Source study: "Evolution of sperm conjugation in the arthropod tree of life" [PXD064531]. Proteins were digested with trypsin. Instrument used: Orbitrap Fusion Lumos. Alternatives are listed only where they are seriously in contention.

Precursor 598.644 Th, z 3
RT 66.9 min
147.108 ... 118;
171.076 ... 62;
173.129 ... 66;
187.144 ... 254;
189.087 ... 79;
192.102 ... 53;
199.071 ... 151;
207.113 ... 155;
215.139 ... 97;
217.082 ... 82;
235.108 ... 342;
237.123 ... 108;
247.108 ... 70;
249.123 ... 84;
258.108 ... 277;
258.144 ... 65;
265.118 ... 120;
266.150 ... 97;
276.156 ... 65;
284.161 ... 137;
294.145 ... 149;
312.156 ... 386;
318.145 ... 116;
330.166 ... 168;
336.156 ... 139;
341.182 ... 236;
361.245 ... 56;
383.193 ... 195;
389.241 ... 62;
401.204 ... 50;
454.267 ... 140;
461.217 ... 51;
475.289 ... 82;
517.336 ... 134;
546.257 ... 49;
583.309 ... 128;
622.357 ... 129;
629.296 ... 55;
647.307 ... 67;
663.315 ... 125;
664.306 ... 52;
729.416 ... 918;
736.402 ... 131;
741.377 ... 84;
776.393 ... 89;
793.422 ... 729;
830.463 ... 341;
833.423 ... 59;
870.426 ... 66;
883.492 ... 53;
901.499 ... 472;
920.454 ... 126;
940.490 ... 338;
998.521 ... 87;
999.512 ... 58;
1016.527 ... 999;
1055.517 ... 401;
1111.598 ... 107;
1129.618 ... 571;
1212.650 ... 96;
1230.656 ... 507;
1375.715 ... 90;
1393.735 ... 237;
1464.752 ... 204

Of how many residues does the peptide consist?
Its length is 16 residues.

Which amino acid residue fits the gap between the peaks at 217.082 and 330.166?
The gap equals 113.084 and corresponds to leucine or isoleucine (L/I), which has a residue mass of 113.084.

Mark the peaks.
276.156 is y2+ +EK; 389.241 is y3+ +I; 517.336 is y4+ +K; 729.416 is y6+ +PD; 830.463 is y7+ +T; 901.499 is y8+ +A; 1016.527 is y9+ +D; 1129.618 is y10+ +L; 1230.656 is y11+ +T; 1393.735 is y12+ +Y; 1464.752 is y13+ +A; 217.082 is b2+ +ES; 330.166 is b3+ +I; 401.204 is b4+ +A; 258.144 is y2-H2O+; 883.492 is y8-H2O+; 998.521 is y9-H2O+; 1111.598 is y10-H2O+; 1212.650 is y11-H2O+; 1375.715 is y12-H2O+; 199.071 is b2-H2O+; 312.156 is b3-H2O+; 383.193 is b4-H2O+; 546.257 is b5-H2O+; 647.307 is b6-H2O+; 189.087 is a2+; 187.144 is int TL-CO; 207.113 is int AY-CO; 215.139 is int TL; 235.108 is int AY; 237.123 is int YT-CO; 247.108 is int YT-H2O; 265.118 is int YT; 318.145 is int AYT-H2O; 336.156 is int AYT; 341.182 is int PDK; 454.267 is int PDKI; 583.309 is int PDKIE

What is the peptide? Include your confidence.
ESIAYTLDATPDKIEK
How sure: 0.99
Other possibilities: none
Another precursor seems to contribute: AADFGNFNTIK, charge 2, m/z 599.30; its peaks: 258.108 is b3+; 361.245 is y3+; 475.289 is y4+; 622.357 is y5+; 736.402 is y6+; 793.422 is y7+; 940.490 is y8+; 1055.517 is y9+